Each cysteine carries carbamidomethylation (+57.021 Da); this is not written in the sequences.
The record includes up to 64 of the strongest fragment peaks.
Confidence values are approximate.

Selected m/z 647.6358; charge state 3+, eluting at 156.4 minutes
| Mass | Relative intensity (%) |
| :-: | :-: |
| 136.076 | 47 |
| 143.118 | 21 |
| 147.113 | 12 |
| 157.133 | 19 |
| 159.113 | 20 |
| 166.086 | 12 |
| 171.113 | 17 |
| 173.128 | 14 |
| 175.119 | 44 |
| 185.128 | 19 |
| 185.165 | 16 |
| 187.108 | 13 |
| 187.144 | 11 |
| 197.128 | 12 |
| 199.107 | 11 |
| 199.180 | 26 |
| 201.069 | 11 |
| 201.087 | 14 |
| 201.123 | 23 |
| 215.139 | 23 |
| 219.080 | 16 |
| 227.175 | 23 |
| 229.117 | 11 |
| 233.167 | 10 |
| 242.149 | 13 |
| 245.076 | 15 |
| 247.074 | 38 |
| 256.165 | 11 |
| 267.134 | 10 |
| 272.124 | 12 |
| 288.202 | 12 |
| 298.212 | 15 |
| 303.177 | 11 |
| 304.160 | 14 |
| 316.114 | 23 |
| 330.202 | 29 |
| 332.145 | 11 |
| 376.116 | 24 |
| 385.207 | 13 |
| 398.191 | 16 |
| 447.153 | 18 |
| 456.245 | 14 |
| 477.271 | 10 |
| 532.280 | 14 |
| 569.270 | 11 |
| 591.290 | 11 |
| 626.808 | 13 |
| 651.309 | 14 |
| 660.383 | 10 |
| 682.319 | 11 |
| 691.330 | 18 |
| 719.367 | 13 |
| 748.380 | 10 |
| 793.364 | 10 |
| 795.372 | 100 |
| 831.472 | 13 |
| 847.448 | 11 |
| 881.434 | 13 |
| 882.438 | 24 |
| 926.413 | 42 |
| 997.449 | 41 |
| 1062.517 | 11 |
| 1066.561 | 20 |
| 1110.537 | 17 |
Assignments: y1 175.119, a2 219.080, b2 247.074, internal AAL 256.165, internal EAA 272.124, y2 303.177, internal DEA 316.114, b3 376.116, internal AIEA 385.207, y6^2 398.191, b4 447.153, y10^2 591.290, y11^2 626.808, y12-18^2 682.319, y12^2 691.330, y6 795.372, y7 926.413, y8 997.449, y9 1110.537
Suggested sequence: MDEAIEAALAMPEHEQR (secure, 99%)
Elemental formula: C80H129N23O29S2 | Calculated mass: 1939.8768 Da | Precursor mass error: +4.5 ppm | Bonds covered: 12 of 16 | Residues whose order the peaks leave open: M1-D2, P12-E15

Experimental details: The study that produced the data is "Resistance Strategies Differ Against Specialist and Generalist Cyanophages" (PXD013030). Digestion was done with trypsin. The instrument in this experiment was Q Exactive; ions were fragmented by HCD.